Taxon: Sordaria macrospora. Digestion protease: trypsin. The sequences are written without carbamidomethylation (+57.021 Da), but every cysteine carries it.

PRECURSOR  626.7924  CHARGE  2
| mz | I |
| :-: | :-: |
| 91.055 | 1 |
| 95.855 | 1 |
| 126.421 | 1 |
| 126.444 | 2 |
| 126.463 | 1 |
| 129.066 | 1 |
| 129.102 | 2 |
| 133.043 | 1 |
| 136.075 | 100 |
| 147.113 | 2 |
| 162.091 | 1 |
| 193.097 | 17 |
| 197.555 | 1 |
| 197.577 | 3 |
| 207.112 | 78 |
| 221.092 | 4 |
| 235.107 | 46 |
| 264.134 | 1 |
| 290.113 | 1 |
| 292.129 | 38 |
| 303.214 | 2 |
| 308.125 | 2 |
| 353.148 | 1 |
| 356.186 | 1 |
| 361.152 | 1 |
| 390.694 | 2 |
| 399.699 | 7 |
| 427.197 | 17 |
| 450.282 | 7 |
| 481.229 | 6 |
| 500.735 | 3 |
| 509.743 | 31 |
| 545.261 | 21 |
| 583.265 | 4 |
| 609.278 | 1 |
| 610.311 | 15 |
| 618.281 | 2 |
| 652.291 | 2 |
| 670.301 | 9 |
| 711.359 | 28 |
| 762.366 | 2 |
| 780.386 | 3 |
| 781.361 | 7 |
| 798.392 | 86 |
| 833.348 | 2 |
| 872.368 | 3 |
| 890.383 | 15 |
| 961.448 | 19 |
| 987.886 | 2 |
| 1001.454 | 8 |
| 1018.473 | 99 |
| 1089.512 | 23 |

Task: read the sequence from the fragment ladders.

Taking the precursor at m/z 626.7924 with its charge of 2+, we get a neutral mass of 1251.570 Da.

Reading from the C-terminal end, the y series starts at water plus a proton (19.018):
y1 147.113: +128.095 = K
y2 303.214: +156.101 = R
y3 450.282: +147.068 = F
y4 610.311: +160.029 = C(+57.02)
y5 711.359: +101.048 = T
y6 798.392: +87.033 = S
y7 961.448: +163.056 = Y
y8 1018.473: +57.025 = G
y9 1089.512: +71.039 = A
Intact peptide (MH+) less the final y ion: 163.07 = Y

b ladder (N-terminus first), start = proton (1.007):
b2 235.107: +234.100 = a gap that may be A + Y, or F + S, or H + P (this step gives no order)
b3 292.129: +57.022 = G

For the matched peptide, YAGYSTCFRK, the calculated mass is 1251.571 Da.

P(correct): 0.99
Ions assigned:
129.066 → internal AG
129.102 → y1-H2O
133.043 → immonium C(cam)
136.075 → immonium Y
147.113 → y1
193.097 → internal GY-CO
207.112 → a2
221.092 → internal GY
235.107 → b2
264.134 → a3
290.113 → internal GYS-H2O
292.129 → b3
303.214 → y2
308.125 → internal GYS
356.186 → y5²⁺
390.694 → y6-H2O²⁺
399.699 → y6²⁺
450.282 → y3
481.229 → y7²⁺
500.735 → y8-H2O²⁺
509.743 → y8²⁺
545.261 → y9²⁺
610.311 → y4
618.281 → prec-NH3²⁺
711.359 → y5
780.386 → y6-H2O
781.361 → y6-NH3
798.392 → y6
961.448 → y7
1001.454 → y8-NH3
1018.473 → y8
1089.512 → y9